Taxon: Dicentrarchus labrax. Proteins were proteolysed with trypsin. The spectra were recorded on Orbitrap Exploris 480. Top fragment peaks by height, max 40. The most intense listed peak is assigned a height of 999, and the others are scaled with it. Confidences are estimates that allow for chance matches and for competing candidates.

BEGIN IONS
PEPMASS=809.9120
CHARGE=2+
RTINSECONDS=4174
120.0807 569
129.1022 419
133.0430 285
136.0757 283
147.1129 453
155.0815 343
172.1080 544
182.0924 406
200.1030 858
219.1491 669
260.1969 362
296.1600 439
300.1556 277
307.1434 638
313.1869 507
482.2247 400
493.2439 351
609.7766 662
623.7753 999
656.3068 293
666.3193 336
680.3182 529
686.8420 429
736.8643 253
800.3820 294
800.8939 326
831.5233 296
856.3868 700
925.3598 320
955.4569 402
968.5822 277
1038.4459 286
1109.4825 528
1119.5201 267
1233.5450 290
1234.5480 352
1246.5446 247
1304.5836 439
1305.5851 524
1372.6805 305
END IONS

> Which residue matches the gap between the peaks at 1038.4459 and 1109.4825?
The two peaks differ by 71.0366; this matches alanine (A), residue mass 71.0371.

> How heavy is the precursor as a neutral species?
Applying (m/z − 1.00728) × 2 yields 1617.809 Da.

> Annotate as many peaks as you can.
imm(F) 120.0807, y1-18 129.1022, imm(C(cam)) 133.0430, y1 147.1129, a2 219.1491, y2 260.1969, b10(2+) 623.7753, b11(2+) 680.3182, y11(2+) 686.8420, b12(2+) 736.8643, y7 831.5233, b7 925.3598, y8 968.5822, b8 1038.4459, b9 1109.4825, b10 1246.5446, y11 1372.6805

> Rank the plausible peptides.
FVC[Carbamidomethyl]EDHHIAHLIK [0.99]

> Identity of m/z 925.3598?
The annotation at m/z 925.3598 is b7, which stands for the first 7 residues (FVCEDHH), charge 1+.

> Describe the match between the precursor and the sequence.
Calculated m/z 809.9116 implies an error of +0.5 ppm.